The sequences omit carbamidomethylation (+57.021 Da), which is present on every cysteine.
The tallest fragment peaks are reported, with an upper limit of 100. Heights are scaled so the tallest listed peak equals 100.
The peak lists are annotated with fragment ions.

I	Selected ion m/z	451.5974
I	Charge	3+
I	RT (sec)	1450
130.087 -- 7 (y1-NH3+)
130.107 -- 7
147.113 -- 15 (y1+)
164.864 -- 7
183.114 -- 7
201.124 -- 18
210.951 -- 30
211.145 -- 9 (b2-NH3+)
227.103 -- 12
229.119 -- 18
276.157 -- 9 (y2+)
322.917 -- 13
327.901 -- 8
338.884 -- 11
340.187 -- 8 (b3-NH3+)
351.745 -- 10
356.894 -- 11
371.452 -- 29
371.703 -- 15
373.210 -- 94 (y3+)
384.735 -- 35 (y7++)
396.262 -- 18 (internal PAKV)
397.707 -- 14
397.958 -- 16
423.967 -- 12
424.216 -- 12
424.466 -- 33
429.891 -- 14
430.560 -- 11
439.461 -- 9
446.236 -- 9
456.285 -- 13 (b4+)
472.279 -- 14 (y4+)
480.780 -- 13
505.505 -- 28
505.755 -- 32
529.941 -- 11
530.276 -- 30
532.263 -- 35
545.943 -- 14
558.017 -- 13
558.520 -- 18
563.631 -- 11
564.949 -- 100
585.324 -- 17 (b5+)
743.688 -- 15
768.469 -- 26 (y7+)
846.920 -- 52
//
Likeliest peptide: KVEVEPAKVPEK, 99%
Molecular formula: C61H105N15O19; Calculated monoisotopic mass: 1351.7711 Da; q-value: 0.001; Protein's organism: Mus musculus; Measured neutral mass: 1351.770 Da

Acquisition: The sample was obtained from Mus musculus. Conditions of this sample: material: soleus muscle fiber sarcoplasm, laser-microdissected; extract: tryptic digest. Enzymatic digestion was performed using trypsin. For these measurements the instrument was Q Exactive.